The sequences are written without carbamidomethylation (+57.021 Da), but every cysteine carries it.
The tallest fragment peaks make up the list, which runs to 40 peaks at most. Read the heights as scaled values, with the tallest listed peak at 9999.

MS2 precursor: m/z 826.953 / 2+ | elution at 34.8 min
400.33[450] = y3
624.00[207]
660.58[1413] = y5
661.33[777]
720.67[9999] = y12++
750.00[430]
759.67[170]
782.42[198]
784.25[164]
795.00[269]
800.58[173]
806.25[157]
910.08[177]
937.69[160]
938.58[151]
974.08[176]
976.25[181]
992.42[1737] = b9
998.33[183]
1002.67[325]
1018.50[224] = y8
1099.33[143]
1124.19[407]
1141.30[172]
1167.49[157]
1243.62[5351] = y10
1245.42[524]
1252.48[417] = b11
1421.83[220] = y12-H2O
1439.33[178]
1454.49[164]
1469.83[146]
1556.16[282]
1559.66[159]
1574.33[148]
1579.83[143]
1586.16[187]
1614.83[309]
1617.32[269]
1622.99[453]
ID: VLPVPQQMVPYPQR selected as M+1 [85%]
Matched intensity: 72%; Precursor neutral mass: 1651.891 Da (M+1 peak); Residues whose order the peaks leave open: V1-L2, P3-V4, P5-Q6, Q7-V9, P10-Y11, P12-R14

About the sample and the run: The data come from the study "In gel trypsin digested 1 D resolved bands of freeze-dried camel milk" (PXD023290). Taxonomy: Camelus dromedarius. Soluble protein fraction resolved on 14% SDS-PAGE under reducing conditions; bands in-gel digested with trypsin (1:30, 18 h), C18 ZipTip cleanup, nanoLC-MS/MS on LTQ Orbitrap XL. Recorded for this sample: material: milk powder; treatment: freeze drying; extract: soluble protein fraction, in-gel trypsin digest. Peptides were generated by digestion with trypsin. Instrument = LTQ Orbitrap XL. Fragments were measured at unit resolution, so match them within 0.5 m/z.